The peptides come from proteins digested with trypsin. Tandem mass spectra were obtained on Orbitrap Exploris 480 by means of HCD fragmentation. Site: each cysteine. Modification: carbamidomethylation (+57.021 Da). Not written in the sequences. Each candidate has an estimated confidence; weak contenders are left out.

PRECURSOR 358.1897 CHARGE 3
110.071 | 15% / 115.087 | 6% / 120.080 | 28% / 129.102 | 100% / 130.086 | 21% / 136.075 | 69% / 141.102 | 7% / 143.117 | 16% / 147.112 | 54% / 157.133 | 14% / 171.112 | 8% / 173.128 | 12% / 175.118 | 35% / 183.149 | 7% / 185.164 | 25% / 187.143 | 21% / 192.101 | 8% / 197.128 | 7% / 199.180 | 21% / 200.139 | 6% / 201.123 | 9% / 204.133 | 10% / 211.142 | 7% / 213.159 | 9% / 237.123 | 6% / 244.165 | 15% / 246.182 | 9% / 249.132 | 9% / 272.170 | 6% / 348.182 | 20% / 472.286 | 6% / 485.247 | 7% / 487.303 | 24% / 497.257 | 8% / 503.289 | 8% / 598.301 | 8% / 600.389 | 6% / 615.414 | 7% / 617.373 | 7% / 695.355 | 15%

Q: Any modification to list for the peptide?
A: None to report.

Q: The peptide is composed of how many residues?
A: A total of 9 residues.

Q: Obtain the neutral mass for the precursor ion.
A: 1071.547 Da, i.e. (m/z − 1.00728) × 3.

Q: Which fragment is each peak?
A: 110.071 imm H, 136.075 imm Y, 175.118 y1, 237.123 a2, 249.132 y4++, 348.182 y6++, 497.257 y4, 598.301 y5, 695.355 y6

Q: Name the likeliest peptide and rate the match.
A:
- YTIPTHQGR (prob. 0.98)

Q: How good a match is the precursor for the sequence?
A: Expected m/z 358.1893; deviation +1.1 ppm.

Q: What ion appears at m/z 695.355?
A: You are looking at y6 at m/z 695.355, which corresponds to the last 6 residues (PTHQGR), charge 1+.

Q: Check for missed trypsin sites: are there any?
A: No site was missed.